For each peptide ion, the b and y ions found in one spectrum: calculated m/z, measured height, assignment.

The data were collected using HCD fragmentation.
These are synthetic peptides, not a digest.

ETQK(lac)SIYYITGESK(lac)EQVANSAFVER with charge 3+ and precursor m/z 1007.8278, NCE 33
175.1190 / 21 = y1, 231.0975 / 1 = b2, 304.1616 / 20 = y2,
311.1714 / 2 = y5^2, 359.1561 / 5 = b3, 403.2299 / 21 = y3,
543.2611 / 1 = b8^2, 550.2984 / 21 = y4, 559.2722 / 10 = b4,
621.3355 / 14 = y5, 646.3043 / 5 = b5, 708.3675 / 21 = y6,
725.3702 / 1 = y12^2, 759.3883 / 5 = b6, 822.4105 / 41 = y7,
893.4476 / 100 = y8, 912.4421 / 1 = y16^2, 922.4517 / 10 = b7,
992.5160 / 46 = y9, 1085.5150 / 9 = b8, 1120.5746 / 38 = y10,
1198.5990 / 3 = b9, 1249.6172 / 38 = y11, 1299.6467 / 2 = b10,
1449.7333 / 9 = y12, 1485.7108 / 1 = b12, 1536.7653 / 10 = y13,
1572.7428 / 1 = b13, 1665.8079 / 1 = y14, 1722.8293 / 5 = y15,
1823.8770 / 4 = y16

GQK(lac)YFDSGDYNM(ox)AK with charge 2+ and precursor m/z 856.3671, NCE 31
147.1128 / 15 = y1, 186.0873 / 20 = b2, 218.1499 / 11 = y2,
365.1853 / 13 = y3, 386.2034 / 100 = b3, 451.1896 / 3 = y8^2,
479.2282 / 8 = y4, 549.2667 / 11 = b4, 642.2916 / 7 = y5,
696.3351 / 1 = b5, 757.3185 / 4 = y6, 763.8270 / 8 = y12^2,
814.3400 / 10 = y7, 898.3941 / 7 = b7, 901.3720 / 19 = y8,
1016.3989 / 19 = y9, 1163.4674 / 28 = y10, 1326.5306 / 23 = y11

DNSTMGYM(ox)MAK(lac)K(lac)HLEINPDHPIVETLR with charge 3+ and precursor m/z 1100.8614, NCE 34
175.1190 / 100 = y1, 230.0771 / 99 = b2, 317.1092 / 32 = b3,
389.2507 / 42 = y3, 518.2933 / 29 = y4, 1266.6511 / 38 = y20^2,
1376.6935 / 54 = y22^2, 1442.2137 / 26 = y23^2

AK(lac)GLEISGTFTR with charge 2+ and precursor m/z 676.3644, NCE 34
175.1190 / 40 = y1, 272.1605 / 43 = b2, 276.1666 / 4 = y2,
329.1819 / 41 = b3, 423.2350 / 4 = y3, 442.2660 / 4 = b4,
524.2827 / 3 = y4, 571.3086 / 3 = b5, 581.3042 / 34 = y5,
668.3362 / 37 = y6, 781.4203 / 26 = y7, 910.4629 / 36 = y8,
1023.5469 / 16 = y9, 1080.5684 / 100 = y10

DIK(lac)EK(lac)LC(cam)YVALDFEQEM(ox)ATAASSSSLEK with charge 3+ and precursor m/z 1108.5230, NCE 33
147.1128 / 100 = y1, 229.1183 / 46 = b2, 429.2344 / 21 = b3,
563.3035 / 28 = y5, 650.3356 / 29 = y6, 737.3676 / 65 = y7,
758.3931 / 49 = b5, 808.4047 / 82 = y8, 871.4771 / 39 = b6,
879.4418 / 60 = y9, 980.4895 / 82 = y10, 1051.5266 / 56 = y11,
1223.0636 / 29 = b19^2

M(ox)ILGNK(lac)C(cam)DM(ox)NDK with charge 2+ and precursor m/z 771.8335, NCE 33
147.1128 / 27 = y1, 261.1267 / 100 = b2, 262.1397 / 4 = y2,
374.2108 / 73 = b3, 376.1827 / 11 = y3, 523.2181 / 24 = y4,
585.2317 / 5 = y9^2, 638.2450 / 23 = y5, 1169.4562 / 18 = y9

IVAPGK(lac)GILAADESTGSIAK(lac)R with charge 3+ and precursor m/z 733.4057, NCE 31
175.1190 / 56 = y1, 213.1598 / 68 = b2, 284.1969 / 29 = b3,
323.6978 / 1 = y5^2, 352.2085 / 3 = y6^2, 375.2350 / 17 = y2,
402.7323 / 5 = y7^2, 404.7500 / 5 = b8^2, 446.2722 / 48 = y3,
461.2920 / 8 = b9^2, 496.8106 / 4 = b10^2, 559.3562 / 23 = y4,
638.3872 / 32 = b6, 639.3203 / 1 = y12^2, 646.3882 / 31 = y5,
695.4086 / 16 = b7, 703.4097 / 100 = y6, 748.4037 / 4 = b15^2,
780.9150 / 4 = y15^2, 804.4574 / 41 = y7, 808.4927 / 18 = b8,
820.4305 / 6 = b17^2, 891.4894 / 44 = y8, 909.4838 / 1 = y17^2,
921.5768 / 15 = b9, 958.0102 / 5 = y18^2, 992.6139 / 11 = b10,
993.5287 / 4 = y19^2, 1012.5491 / 1 = b20^2, 1020.5320 / 14 = y9,
1063.6510 / 10 = b11, 1135.5590 / 17 = y10, 1178.6780 / 2 = b12,
1206.5961 / 14 = y11, 1277.6332 / 10 = y12, 1390.7173 / 1 = y13,
1495.8003 / 1 = b15, 1560.8228 / 5 = y15, 1817.9603 / 1 = y17

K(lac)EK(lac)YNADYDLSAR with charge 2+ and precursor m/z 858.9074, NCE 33
175.1190 / 47 = y1, 246.1561 / 11 = y2, 330.1660 / 95 = b2,
333.1881 / 15 = y3, 446.2722 / 42 = y4, 530.2820 / 75 = b3,
561.2991 / 13 = y5, 693.3454 / 5 = b4, 694.3281 / 6 = y11^2,
724.3624 / 45 = y6, 736.3330 / 5 = b11^2, 758.8494 / 8 = y12^2,
839.3893 / 35 = y7, 910.4265 / 36 = y8, 1024.4694 / 76 = y9,
1187.5327 / 100 = y10, 1387.6488 / 55 = y11, 1516.6914 / 20 = y12